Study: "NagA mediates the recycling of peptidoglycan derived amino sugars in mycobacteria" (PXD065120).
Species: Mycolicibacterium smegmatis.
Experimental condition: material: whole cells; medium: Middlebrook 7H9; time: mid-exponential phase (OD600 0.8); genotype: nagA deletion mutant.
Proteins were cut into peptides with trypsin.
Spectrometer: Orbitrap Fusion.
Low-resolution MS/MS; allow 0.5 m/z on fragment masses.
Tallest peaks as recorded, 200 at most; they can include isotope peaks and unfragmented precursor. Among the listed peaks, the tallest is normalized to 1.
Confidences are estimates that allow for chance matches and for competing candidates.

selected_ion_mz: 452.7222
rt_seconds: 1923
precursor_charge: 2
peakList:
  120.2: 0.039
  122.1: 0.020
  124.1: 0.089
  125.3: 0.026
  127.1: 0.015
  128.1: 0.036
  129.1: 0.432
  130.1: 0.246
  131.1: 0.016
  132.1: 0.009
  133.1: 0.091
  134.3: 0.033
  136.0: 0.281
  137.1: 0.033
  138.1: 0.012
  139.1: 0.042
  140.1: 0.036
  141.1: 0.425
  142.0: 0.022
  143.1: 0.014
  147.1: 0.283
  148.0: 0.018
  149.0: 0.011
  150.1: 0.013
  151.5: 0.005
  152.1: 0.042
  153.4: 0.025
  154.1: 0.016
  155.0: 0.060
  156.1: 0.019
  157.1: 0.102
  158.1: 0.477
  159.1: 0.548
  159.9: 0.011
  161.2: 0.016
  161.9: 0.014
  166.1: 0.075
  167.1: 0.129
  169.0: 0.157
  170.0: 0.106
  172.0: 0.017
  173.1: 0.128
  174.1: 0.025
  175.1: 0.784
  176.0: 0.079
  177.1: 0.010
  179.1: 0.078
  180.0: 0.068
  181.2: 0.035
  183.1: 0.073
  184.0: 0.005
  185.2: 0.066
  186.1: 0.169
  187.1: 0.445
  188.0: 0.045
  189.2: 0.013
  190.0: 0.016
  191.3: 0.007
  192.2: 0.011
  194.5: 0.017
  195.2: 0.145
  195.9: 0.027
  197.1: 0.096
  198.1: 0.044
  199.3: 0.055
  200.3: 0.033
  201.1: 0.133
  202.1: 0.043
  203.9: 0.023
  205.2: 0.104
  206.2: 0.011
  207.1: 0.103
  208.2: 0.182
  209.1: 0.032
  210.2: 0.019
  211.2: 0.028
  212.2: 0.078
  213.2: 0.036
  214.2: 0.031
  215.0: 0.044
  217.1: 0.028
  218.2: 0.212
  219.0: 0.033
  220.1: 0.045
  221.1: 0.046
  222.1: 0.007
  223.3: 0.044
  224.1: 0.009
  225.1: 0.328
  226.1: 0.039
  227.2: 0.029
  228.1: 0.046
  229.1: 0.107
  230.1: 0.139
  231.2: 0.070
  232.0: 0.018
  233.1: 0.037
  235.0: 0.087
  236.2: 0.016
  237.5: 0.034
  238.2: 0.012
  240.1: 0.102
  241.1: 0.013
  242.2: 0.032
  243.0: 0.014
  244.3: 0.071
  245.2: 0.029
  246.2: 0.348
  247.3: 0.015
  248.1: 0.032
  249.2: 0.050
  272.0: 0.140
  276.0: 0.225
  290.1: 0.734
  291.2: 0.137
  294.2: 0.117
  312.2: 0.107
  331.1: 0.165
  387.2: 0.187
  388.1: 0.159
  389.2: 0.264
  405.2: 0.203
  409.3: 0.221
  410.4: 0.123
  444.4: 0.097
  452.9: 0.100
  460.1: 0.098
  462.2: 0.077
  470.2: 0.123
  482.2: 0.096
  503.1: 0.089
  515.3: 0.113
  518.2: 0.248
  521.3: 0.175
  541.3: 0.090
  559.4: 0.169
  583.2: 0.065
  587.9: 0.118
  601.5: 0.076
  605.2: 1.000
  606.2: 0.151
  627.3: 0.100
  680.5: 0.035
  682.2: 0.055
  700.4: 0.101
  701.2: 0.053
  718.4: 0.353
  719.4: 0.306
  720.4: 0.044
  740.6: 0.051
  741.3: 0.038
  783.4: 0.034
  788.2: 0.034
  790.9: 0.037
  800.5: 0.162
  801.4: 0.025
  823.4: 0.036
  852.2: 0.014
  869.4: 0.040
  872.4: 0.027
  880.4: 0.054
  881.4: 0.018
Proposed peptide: GELSLDDR
How sure: firm
Modifications: none
Molecular formula: C36H61N11O16
Monoisotopic mass: 903.4298 Da
Precursor mass error: +0.1 ppm
From protein: Beta-lactamase (MSMEG_2658, A0QVQ7)
Residues: 89-96
Organism: Mycolicibacterium smegmatis
Precursor neutral mass: 903.430 Da
Residues whose order the peaks leave open: G1-E2
Labelled peaks: 157.1 -> y1-H2O | 158.1 -> y1-NH3 | 159.1 -> a2 | 175.1 -> y1 | 187.1 -> b2 | 290.1 -> y2 | 387.2 -> b4 | 405.2 -> y3 | 482.2 -> b5-H2O | 518.2 -> y4 | 605.2 -> y5 | 606.2 -> y5 isotope | 700.4 -> y6-H2O | 701.2 -> y6-H2O isotope | 718.4 -> y6